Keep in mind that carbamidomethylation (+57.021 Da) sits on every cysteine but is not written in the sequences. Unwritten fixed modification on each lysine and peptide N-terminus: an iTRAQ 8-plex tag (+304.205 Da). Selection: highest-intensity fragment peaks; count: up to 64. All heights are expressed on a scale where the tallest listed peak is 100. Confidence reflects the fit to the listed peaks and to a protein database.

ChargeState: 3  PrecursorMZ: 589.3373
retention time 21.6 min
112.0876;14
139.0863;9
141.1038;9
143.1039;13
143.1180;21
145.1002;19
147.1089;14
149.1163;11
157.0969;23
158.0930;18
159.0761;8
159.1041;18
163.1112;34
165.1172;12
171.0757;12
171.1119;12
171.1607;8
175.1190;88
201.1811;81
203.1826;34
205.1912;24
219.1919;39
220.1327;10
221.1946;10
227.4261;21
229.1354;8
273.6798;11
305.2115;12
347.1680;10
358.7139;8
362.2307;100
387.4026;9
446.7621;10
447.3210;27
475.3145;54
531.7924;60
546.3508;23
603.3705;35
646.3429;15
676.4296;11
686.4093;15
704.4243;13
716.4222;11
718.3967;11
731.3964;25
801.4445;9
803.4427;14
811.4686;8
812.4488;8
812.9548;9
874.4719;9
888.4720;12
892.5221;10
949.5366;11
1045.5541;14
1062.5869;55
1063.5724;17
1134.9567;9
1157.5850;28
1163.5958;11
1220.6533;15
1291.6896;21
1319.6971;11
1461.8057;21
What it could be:
- GIAGTP[Oxidation]GP[Oxidation]KGDR	strong
Modifications: oxidation on P6 and oxidation on P8; Calculated monoisotopic mass: 1764.9944 Da; Bonds covered: 9 of 11; Measured neutral mass: 1764.990 Da; Residues the ladder does not order: P8-K9, G10-D11
Peak labels:
m/z 362.2307: b1
m/z 175.1190: y1
m/z 531.7924: y7(2+)
m/z 1062.5869: y7
m/z 475.3145: b2
m/z 603.3705: b4
m/z 447.3210: a2
m/z 546.3508: b3
m/z 1291.6896: y10
m/z 158.0930: y1-17
m/z 646.3429: y10(2+)
m/z 1220.6533: y9
m/z 686.4093: b5-18
m/z 112.0876: R-17 immonium
m/z 1045.5541: y7-17
m/z 704.4243: b5
m/z 305.2115: intact tag
m/z 171.0757: int(P[Oxidation]G)
m/z 888.4720: int(P[Oxidation]GP[Oxidation]KGD)
m/z 676.4296: a5
m/z 949.5366: y6
m/z 716.4222: int(P[Oxidation]GP[Oxidation]K)
m/z 347.1680: y3
m/z 892.5221: y5
m/z 446.7621: y5(2+)
m/z 159.0761: int(GT)

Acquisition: Sample organism: Capra hircus. Conditions of this sample: strain: Anhui white goat; material: ovary; itraq mix: prepubertal and pubertal ovaries. Proteins were cut into peptides with trypsin. Recorded on Q Exactive HF.